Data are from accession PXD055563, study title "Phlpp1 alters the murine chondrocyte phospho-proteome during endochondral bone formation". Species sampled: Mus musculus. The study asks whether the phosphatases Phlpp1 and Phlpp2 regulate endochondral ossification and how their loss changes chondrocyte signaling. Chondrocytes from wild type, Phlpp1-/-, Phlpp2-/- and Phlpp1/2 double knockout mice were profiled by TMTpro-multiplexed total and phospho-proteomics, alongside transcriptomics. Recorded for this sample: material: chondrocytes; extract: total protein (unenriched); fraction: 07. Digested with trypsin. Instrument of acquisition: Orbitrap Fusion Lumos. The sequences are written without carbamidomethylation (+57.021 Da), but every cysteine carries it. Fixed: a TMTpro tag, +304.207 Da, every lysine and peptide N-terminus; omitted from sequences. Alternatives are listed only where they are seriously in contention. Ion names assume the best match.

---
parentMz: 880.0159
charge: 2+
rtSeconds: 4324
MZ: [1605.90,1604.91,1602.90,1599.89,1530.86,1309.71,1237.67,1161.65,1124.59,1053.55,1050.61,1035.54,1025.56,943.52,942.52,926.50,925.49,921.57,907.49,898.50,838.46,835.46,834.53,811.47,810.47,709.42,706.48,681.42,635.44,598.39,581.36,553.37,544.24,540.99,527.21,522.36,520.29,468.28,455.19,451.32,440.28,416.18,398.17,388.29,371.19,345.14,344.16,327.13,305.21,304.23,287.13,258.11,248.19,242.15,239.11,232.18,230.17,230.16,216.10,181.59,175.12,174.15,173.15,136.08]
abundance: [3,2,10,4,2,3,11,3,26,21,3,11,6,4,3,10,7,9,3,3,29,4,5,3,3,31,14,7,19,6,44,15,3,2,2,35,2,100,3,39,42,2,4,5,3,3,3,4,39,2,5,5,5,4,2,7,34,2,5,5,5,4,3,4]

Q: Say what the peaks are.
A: 451.32 -> y1+ | 522.36 -> y2+ | 635.44 -> y3+ | 706.48 -> y4+ | 468.28 -> b1+ | 581.36 -> b2+ | 810.47 -> b5+ | 1053.55 -> b8+ | 1124.59 -> b9+ | 1237.67 -> b10+ | 1161.65 -> y10-NH3+ | 1035.54 -> b8-H2O+ | 440.28 -> a1+ | 553.37 -> a2+ | 1025.56 -> a8+ | 216.10 -> internal-SAG | 258.11 -> internal-ADA | 287.13 -> internal-ASAG | 371.19 -> internal-ADAL | 136.08 -> Y immonium | 305.21 -> tag ion

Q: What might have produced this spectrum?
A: YIASAGADALAK (99%)

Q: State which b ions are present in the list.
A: b1, b2, b5, b8, b9 and b10.

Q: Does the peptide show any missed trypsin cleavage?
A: It has none.

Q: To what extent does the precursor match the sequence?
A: m/z (calc) = 880.0159; error = 0.0 ppm.